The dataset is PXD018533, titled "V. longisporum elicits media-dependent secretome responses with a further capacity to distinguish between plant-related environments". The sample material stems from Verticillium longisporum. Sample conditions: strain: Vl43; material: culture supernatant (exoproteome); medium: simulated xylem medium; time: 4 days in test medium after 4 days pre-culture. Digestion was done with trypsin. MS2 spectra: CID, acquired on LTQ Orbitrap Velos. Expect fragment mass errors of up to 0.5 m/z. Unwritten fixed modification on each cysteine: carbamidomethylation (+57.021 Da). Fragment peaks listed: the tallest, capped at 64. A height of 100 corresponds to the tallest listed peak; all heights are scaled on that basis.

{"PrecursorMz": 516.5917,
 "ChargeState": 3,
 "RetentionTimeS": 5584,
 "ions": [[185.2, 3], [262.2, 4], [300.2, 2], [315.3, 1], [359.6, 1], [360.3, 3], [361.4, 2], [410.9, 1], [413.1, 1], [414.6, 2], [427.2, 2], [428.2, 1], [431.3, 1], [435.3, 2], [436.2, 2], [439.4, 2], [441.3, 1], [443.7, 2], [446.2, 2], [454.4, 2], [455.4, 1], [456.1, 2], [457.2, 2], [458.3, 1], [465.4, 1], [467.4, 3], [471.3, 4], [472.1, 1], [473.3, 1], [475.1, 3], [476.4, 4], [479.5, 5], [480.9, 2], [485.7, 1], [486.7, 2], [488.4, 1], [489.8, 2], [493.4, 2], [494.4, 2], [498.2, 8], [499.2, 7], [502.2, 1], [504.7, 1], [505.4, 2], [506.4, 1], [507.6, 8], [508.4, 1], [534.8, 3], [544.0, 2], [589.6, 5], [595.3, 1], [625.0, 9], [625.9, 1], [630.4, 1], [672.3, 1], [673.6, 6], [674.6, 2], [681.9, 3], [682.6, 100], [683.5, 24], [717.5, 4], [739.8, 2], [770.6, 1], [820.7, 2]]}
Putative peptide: ALDYQHPVYTAGGR
Confidence in the match: 0.99
Chemical formula: C69H102N20O21; Mass error: +0.3 ppm; Backbone bonds with an ion: 4 of 13; Neutral mass: 1546.753 Da; Residues whose order the peaks leave open: A1-L2, Y4-Q5, H6-T10, A11-R14
Explained peaks: 360.3 = y4; 479.5 = y9^2+; 625.0 = y11^2+; 682.6 = y12^2+; 185.2 = b2; 300.2 = b3